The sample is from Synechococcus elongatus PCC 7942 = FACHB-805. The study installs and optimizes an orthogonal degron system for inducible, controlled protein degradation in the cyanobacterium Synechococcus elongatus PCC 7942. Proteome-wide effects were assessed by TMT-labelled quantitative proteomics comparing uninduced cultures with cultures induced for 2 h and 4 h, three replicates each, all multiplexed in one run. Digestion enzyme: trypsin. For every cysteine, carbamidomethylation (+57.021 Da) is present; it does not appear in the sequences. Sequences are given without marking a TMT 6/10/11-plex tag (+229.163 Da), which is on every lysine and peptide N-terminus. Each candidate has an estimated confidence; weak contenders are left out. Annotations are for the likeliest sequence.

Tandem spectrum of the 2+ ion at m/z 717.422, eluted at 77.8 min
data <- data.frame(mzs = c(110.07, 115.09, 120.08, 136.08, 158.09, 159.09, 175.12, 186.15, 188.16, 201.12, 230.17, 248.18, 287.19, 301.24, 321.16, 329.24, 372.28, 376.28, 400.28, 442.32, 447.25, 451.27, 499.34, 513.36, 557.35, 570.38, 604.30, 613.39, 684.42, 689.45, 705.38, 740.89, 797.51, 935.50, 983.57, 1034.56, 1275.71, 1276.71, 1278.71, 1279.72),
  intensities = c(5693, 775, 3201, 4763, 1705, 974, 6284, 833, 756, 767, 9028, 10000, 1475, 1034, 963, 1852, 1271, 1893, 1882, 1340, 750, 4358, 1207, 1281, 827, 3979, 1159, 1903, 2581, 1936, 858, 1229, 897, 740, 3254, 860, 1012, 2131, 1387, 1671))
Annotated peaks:
175.12	y1
451.27	y3
935.50	y8
1034.56	y9
287.19	b1
400.28	b2
499.34	b3
613.39	b4
684.42	b5
797.51	b6
983.57	b8
158.09	y1-NH3
321.16	y2-NH3
372.28	a2
136.08	Y immonium
230.17	tag ion
Rank 1: GLVNAIADLYR
Assignment confidence: high
Modifications: only the fixed ones
Calculated mass: 1432.8241 Da
Explained intensity: 48%
Backbone bonds with an ion: 8 of 10
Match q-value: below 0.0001
Protein's organism: Synechococcus elongatus
Precursor neutral mass: 1432.829 Da
Residues whose order the peaks leave open: A7-D8, L9-Y10